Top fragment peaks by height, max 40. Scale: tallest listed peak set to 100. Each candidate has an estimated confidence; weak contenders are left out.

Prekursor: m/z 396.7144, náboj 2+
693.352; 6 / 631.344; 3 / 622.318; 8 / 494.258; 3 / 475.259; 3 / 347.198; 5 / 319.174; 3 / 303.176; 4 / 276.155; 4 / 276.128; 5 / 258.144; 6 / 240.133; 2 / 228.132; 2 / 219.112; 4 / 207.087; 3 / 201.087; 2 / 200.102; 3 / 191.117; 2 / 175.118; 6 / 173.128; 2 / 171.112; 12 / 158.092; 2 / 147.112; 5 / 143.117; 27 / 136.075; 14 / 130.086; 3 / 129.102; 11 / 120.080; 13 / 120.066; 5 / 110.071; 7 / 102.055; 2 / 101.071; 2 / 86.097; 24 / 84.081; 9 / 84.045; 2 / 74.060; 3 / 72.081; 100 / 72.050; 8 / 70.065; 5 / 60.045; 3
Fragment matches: y1 +K = 147.112 | y2 +E = 276.155 | y3 +A = 347.198 | y4 +F = 494.258 | y6 +GA = 622.318 | y7 +A = 693.352 | b2 +VA = 171.112 | b3 +G = 228.132 | y1-H2O = 129.102 | y1-NH3 = 130.086 | y2-H2O = 258.144 | a2 = 143.117 | int. AF-CO = 191.117 | int. AGA = 200.102 | int. AE = 201.087 | int. AF = 219.112 | immonium V = 72.081 | immonium E-H2O = 84.045 | immonium K-NH3 = 84.081 | immonium E = 102.055 | immonium F = 120.080
Top hit: VAGAFAEK, 0.99
Modifications: none
Precursor mass error: -4.4 ppm
Explained intensity: 69%
Bond coverage: 7 of 7
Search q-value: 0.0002
From protein: Putative Helicase (NITMOv2_3343, A0A0K2GFK9)
Protein's organism: Nitrospira moscoviensis
Observed mass: 791.414 Da

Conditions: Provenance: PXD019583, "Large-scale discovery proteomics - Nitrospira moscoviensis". The sample was obtained from Nitrospira moscoviensis. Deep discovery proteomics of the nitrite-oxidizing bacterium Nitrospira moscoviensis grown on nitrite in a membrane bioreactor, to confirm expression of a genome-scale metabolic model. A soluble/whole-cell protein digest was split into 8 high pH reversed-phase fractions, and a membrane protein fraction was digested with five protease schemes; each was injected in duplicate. Recorded for this sample: run type: fraction series; strain: M-1; genome: NZ_CP011801.1; material: cells; medium: NOB mineral salts medium with nitrite; setting: membrane bioreactor, steady state; extract: soluble protein fraction, high pH reversed-phase fractionated; fraction: high pH fraction 2. The protease here was trypsin. The spectra were recorded on Q Exactive.